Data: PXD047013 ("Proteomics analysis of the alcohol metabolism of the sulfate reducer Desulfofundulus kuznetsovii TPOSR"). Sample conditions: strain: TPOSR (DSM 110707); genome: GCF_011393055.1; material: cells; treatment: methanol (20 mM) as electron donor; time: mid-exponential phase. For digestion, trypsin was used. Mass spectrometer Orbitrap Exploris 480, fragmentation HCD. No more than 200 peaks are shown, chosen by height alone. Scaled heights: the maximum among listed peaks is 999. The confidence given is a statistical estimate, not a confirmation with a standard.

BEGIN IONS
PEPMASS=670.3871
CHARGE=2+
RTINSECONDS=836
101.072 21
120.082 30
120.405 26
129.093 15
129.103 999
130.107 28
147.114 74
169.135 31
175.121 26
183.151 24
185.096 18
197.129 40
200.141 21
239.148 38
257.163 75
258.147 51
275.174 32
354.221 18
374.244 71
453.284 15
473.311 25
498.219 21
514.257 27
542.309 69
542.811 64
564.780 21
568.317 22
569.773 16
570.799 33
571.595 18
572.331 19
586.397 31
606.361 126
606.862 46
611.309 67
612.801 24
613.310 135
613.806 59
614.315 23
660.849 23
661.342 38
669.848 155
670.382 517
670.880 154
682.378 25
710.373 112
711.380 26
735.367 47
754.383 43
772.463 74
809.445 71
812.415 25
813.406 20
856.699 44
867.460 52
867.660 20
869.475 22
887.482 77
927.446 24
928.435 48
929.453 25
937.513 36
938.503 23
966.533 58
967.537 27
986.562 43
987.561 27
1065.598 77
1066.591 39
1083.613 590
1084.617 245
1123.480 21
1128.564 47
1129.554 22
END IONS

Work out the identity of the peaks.
y1 147.114; y2 275.174; y3 374.244; y4 473.311; y5 586.397; y7 772.463; y8 887.482; y9 986.562; y10 1083.613; y10^2+ 542.309; y11^2+ 606.361; b3 257.163; b4 354.221; b5 453.284; b6 568.317; b8 754.383; b9 867.460; b10 966.533; b11 1065.598; y1-H2O 129.103; y2-NH3 258.147; y8-H2O 869.475; b3-H2O 239.148; a2 101.072; int. PV-CO 169.135; int. PV 197.129; int. AK 200.141; int. PVDGEL 611.309; y1-H2O isotope 130.107; y10^2+ isotope 542.811; y11^2+ isotope 606.862; b10 isotope 967.537; y9 isotope 987.561; y10 isotope 1084.617

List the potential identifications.
GAKPVDGELVVQK (99%)

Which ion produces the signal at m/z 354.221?
The identity of the m/z 354.221 peak is b4: the first 4 residues (GAKP), charge 1+.

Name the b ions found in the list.
b3, b4, b5, b6, b8, b9, b10 and b11.